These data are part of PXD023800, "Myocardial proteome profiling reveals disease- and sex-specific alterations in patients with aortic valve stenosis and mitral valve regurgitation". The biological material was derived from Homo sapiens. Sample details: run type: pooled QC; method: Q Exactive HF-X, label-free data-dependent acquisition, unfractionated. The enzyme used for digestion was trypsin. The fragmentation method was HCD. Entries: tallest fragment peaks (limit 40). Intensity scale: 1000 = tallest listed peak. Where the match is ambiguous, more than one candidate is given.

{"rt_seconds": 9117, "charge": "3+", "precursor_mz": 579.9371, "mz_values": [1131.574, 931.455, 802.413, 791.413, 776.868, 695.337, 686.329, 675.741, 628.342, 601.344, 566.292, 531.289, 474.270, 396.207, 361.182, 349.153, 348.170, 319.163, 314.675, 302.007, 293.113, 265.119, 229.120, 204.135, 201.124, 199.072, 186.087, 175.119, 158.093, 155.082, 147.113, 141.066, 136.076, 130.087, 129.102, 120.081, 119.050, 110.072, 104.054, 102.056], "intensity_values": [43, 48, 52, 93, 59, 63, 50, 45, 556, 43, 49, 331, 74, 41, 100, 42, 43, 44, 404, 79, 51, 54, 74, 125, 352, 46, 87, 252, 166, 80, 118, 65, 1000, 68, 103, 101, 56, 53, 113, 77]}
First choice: NAYEESLEHLET[Formyl]FK
Confidence: long shot
Neutral mass: 1736.789 Da
Marked peaks:
mz,ion
147.113,y1
802.413,y6
931.455,y7
1131.574,y9
566.292,y9²⁺
695.337,y11²⁺
776.868,y12²⁺
186.087,b2
349.153,b3
129.102,y1-H2O
130.087,y1-NH3
686.329,y11-H2O²⁺
158.093,a2
102.056,Imm-E
110.072,Imm-H
120.081,Imm-F
136.076,Imm-Y